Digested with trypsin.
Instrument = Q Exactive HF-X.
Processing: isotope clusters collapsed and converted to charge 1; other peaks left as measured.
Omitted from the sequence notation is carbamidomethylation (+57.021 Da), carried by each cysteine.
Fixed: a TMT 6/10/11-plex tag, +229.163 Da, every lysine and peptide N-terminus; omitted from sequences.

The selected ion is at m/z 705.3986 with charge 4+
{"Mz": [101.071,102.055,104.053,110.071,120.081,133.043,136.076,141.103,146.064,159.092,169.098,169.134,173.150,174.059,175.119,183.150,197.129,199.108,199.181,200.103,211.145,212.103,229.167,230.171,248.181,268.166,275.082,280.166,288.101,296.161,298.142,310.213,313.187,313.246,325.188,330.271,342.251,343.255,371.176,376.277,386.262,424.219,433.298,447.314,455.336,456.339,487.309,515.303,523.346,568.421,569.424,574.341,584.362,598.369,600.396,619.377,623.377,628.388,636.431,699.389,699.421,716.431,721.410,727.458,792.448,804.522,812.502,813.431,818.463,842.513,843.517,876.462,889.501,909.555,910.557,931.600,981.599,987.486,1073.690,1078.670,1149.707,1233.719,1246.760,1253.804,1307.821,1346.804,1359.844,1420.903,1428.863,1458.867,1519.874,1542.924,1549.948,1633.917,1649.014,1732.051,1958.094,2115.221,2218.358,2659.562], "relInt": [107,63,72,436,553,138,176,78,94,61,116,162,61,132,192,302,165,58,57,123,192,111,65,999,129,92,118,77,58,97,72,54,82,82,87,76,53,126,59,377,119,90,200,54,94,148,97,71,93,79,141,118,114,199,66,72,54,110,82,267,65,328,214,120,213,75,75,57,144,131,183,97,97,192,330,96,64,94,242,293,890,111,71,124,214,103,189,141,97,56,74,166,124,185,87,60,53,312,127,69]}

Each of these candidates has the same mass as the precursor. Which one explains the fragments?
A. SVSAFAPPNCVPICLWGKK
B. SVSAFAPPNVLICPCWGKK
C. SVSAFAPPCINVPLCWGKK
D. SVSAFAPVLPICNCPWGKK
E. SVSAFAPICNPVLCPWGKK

Select E (SVSAFAPICNPVLCPWGKK). b and y ions with a match: 6 for A, 6 for B, 6 for C, 7 for D and 9 for E.

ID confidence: 98%
Marked peaks:
intact tag	230.171
imm. F	120.081
y1	376.277
y5	1073.690
b5	721.410
b6	792.448
y9	1542.924
imm. C(cam)	133.043
b4	574.341
y6	1233.719
y7	1346.804
b7	889.501
imm. W	159.092